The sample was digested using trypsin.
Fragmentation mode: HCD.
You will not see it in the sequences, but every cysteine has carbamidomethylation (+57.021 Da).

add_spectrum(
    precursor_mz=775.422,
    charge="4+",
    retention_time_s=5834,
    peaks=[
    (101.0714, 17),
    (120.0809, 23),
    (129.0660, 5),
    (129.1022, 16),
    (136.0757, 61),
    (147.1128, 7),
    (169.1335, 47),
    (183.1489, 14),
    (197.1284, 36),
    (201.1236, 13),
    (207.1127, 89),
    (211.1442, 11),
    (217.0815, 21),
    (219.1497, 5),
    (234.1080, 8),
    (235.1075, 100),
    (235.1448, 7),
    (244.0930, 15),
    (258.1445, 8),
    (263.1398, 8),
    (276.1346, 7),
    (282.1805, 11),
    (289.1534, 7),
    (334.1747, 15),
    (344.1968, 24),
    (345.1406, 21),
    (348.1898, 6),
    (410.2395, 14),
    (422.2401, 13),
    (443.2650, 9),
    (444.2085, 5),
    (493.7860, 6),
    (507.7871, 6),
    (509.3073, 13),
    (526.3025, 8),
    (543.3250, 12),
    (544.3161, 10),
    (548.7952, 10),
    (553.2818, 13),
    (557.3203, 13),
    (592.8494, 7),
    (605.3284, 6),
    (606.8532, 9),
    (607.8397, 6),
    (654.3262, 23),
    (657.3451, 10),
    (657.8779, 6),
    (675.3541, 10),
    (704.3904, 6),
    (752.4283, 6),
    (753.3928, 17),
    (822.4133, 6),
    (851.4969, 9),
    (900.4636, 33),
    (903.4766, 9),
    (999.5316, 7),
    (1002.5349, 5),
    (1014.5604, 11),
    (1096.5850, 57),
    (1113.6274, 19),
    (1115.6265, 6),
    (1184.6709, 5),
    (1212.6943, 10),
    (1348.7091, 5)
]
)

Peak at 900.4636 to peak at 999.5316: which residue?
The distance between the peaks is 99.0680, which fits the residue mass of valine (V), 99.0684.

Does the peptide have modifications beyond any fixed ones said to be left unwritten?
No, none.

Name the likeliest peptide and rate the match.
AYVPIAQVKDVYVVTDQIPVFVTMFQK
ID confidence: high
Lower-ranked matches: none found

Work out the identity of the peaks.
ion	m/z
Imm-Q	101.0714
Imm-F	120.0809
y1-H2O	129.1022
Imm-Y	136.0757
y1	147.1128
internal VP-CO	169.1335
internal PI-CO	183.1489
internal VP	197.1284
internal VT	201.1236
a2	207.1127
internal PI	211.1442
internal TD	217.0815
b2	235.1075
internal YV-CO	235.1448
internal DQ	244.0930
y2-NH3	258.1445
internal YV	263.1398
internal FQ	276.1346
internal PIA	282.1805
b3	334.1747
internal PVF	344.1968
internal TDQ	345.1406
internal FVT	348.1898
internal PIAQ	410.2395
y3	422.2401
internal PVFV	443.2650
internal VTDQ	444.2085
internal PIAQV	509.3073
b5-H2O	526.3025
b5	544.3161
y9^2+	548.7952
y4	553.2818
y5	654.3262
internal PVFVTM	675.3541
y6	753.3928
y7	900.4636
y8	999.5316
y9	1096.5850
b11	1184.6709

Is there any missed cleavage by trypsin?
Yes; the enzyme missed 1, after K9.

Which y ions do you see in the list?
y1, y3, y4, y5, y6, y7, y8 and y9.

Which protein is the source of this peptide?
Transmembrane glycoprotein NMB (GPNMB, Q14956), residues 219 to 245.